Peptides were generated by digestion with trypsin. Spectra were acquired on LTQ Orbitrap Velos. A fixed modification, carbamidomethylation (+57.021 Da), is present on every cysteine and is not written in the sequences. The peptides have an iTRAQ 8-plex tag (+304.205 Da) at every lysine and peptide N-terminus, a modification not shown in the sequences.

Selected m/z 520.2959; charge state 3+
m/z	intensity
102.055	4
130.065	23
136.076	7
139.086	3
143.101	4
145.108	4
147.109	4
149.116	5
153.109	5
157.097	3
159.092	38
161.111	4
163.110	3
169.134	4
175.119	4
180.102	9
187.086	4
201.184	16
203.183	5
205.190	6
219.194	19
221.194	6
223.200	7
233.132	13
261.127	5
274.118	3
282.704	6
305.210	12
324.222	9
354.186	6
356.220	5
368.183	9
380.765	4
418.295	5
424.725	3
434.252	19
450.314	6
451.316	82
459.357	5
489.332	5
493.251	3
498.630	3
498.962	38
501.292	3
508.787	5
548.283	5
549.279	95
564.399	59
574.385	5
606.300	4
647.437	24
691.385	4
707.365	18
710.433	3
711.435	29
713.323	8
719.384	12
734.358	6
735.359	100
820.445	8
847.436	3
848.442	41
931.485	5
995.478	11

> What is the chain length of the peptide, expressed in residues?
7 residues.

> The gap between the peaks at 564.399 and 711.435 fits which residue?
The distance between the peaks is 147.036, which fits the residue mass of methionine (M) with oxidation, 147.035.

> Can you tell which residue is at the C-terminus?
K, lysine.

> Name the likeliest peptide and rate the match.
EDWLM(+15.99)LK (0.99)

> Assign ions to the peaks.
[(451.316, "y1"), (564.399, "y2"), (282.704, "y2^2+"), (711.435, "y3"), (356.220, "y3^2+"), (434.252, "b1"), (549.279, "b2"), (735.359, "b3"), (848.442, "b4"), (995.478, "b5"), (647.437, "y3-64"), (324.222, "y3-64^2+"), (931.485, "b5-64"), (707.365, "a3"), (820.445, "a4"), (498.962, "prec-64^3+"), (233.132, "int. LM(+15.99)-28"), (261.127, "int. LM(+15.99)"), (102.055, "Imm-E"), (159.092, "Imm-W"), (305.210, "tag ion")]

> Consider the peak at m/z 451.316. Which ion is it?
The ion observed at m/z 451.316 is y1. It represents the last residue (K), charge 1+.